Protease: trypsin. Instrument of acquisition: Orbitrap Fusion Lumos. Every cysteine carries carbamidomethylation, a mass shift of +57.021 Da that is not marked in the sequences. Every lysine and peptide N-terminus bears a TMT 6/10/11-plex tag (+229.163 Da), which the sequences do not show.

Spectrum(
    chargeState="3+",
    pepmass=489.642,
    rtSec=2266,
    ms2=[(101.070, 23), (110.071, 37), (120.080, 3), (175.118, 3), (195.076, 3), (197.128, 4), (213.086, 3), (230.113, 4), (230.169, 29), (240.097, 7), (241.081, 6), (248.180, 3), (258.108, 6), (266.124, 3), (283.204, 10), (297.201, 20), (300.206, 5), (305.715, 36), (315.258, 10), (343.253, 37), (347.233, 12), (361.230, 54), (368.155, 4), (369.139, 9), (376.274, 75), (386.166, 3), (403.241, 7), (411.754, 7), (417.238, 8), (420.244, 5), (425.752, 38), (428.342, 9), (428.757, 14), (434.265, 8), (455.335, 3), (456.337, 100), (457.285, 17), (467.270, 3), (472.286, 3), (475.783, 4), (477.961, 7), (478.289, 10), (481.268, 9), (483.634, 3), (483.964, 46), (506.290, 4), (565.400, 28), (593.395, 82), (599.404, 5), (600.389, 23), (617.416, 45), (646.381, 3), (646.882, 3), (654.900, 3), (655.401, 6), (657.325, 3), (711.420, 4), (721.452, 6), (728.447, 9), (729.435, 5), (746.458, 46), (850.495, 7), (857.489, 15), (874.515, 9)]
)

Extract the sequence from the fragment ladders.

The precursor is at m/z 489.642, its charge is 3+, and its neutral mass is 1465.904 Da.

The y ions, taken from the C-terminus, build up from water plus a proton (19.018):
y1 376.274: +357.256 = K(+229.16)
y3 617.416: +241.142 = a gap that fits L/I + Q (order open)
y4 746.458: +129.042 = E
y5 874.515: +128.057 = Q
End of the y ladder to MH+: 592.40 = residues not identified by this step

Reading the b ions from the N-terminus, with a proton (1.007) as the start:
b1 343.253: +342.246 = L/I with the terminal +229.16
b2 456.337: +113.084 = L/I
b3 593.395: +137.058 = H
b4 721.452: +128.057 = Q
b5 850.495: +129.043 = E
From the last b ion to the whole peptide (MH+ - H2O): 598.41 = residues not identified by this step

That gives LLHQE{241.142}K; these steps do not settle the rest. Each L may be isoleucine.

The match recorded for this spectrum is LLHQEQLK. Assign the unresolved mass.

241.142: QL, 241.143 by calculation
Whole peptide: calculated 1465.902 Da, measured 1465.904.

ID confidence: very high, 99%
Peak annotations: b2 at 456.337; b3 at 593.395; y1 at 376.274; b4^2 at 361.230; p-NH3^3 at 483.964; y4 at 746.458; y3 at 617.416; b5^2 at 425.752; b1 at 343.253; imm H at 110.071; intact tag at 230.169; a3 at 565.400; imm Q at 101.070; y3-NH3 at 600.389; b3^2 at 297.201; y5-NH3 at 857.489; y5-H2O^2 at 428.757; a1 at 315.258; y4-H2O at 728.447; y5 at 874.515; b6-NH3^2 at 481.268; a2 at 428.342; b5-NH3^2 at 417.238; b5 at 850.495; int(QE-H2O) at 240.097; int(QE) at 258.108; b4 at 721.452; y3-H2O at 599.404; y4-NH3 at 729.435; int(QE-CO) at 230.113; y6^2 at 506.290; int(QEQ-H2O) at 368.155; p-H2O^3 at 483.634; int(HQ) at 266.124; int(QEQ) at 386.166